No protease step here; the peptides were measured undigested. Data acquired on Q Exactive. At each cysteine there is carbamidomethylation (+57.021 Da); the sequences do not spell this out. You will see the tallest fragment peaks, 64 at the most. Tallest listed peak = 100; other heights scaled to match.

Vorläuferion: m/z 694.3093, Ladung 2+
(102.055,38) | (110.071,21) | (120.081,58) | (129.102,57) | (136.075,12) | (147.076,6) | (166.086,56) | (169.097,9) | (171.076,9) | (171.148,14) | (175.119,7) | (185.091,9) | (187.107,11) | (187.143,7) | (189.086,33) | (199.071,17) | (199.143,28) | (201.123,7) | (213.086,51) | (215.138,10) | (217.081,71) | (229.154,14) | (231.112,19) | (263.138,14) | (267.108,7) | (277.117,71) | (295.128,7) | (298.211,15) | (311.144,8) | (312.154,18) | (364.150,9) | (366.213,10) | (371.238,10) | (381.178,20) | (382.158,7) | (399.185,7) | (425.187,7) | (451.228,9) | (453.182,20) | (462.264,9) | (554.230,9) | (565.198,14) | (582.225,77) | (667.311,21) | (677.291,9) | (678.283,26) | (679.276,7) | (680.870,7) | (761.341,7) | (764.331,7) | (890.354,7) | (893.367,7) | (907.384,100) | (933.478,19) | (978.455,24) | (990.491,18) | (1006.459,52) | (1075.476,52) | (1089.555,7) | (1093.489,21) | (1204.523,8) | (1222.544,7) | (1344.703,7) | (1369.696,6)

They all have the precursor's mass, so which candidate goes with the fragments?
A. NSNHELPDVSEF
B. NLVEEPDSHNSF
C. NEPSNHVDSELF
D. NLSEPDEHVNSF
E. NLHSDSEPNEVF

A - NSNHELPDVSEF. Per candidate, the matched b and y ions number 8 for A, 2 for B, 4 for C, 2 for D and 2 for E.

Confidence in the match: 0.99
Ion assignments:
102.055,E immonium
110.071,H immonium
120.081,F immonium
166.086,y_1
169.097,int. VS-H2O
185.091,int. PD-CO
187.107,int. VS
189.086,int. SE-CO
199.071,int. SE-H2O
213.086,int. PD
217.081,int. SE
267.108,int. HE
277.117,y_2-H2O
295.128,y_2
312.154,int. PDV
364.150,y_3-H2O
382.158,y_3
399.185,int. PDVS
425.187,a_4
453.182,b_4
554.230,a_5
565.198,b_5-NH3
582.225,b_5
678.283,b_6-NH3
890.354,b_8-NH3
907.384,b_8
978.455,a_9
1006.459,b_9
1075.476,b_10-H2O
1093.489,b_10
1204.523,b_11-H2O